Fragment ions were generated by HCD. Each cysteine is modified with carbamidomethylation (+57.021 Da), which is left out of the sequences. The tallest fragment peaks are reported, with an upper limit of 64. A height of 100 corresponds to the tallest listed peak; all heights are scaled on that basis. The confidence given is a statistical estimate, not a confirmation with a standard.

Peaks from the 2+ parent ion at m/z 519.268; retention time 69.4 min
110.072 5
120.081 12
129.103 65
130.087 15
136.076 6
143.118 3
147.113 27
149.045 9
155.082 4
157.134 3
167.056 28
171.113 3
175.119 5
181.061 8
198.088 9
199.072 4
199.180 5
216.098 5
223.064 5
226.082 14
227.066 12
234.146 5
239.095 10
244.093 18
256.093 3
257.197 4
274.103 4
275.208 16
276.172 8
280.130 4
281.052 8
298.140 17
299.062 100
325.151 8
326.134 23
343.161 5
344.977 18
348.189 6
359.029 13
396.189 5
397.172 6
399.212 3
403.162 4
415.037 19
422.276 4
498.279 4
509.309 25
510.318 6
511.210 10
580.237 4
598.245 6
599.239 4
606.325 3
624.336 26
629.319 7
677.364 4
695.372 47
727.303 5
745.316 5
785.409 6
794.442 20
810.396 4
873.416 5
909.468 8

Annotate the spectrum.
120.081 is Imm-F | 129.103 is y1-H2O | 130.087 is y1-NH3 | 143.118 is int VA-CO | 147.113 is y1 | 171.113 is int VA | 216.098 is a2 | 226.082 is b2-H2O | 227.066 is b2-NH3 | 244.093 is b2 | 256.093 is int ADS-H2O | 257.197 is y2-H2O | 274.103 is int ADS | 275.208 is y2 | 276.172 is int FK | 325.151 is b3-H2O | 326.134 is b3-NH3 | 343.161 is b3 | 348.189 is y6++ | 396.189 is b4-H2O | 397.172 is b4-NH3 | 422.276 is y3 | 509.309 is y4 | 511.210 is b5-H2O | 598.245 is b6-H2O | 606.325 is y5-H2O | 624.336 is y5 | 677.364 is y6-H2O | 695.372 is y6 | 745.316 is b7-H2O | 794.442 is y7 | 873.416 is b8-H2O | 909.468 is y8

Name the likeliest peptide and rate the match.
QDVADSFKK
How sure: 0.99
Alternatives: -

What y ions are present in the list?
y1, y2, y3, y4, y5, y6, y7 and y8.

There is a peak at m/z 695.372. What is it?
The signal at m/z 695.372 is annotated y6: the last 6 residues (ADSFKK), charge 1+.

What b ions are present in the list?
b2 and b3.

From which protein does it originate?
RANBP2-like and GRIP domain-containing protein 1 (RGPD1, P0DJD0), residues 1435 to 1443; it is shared, with other genes numbering 6.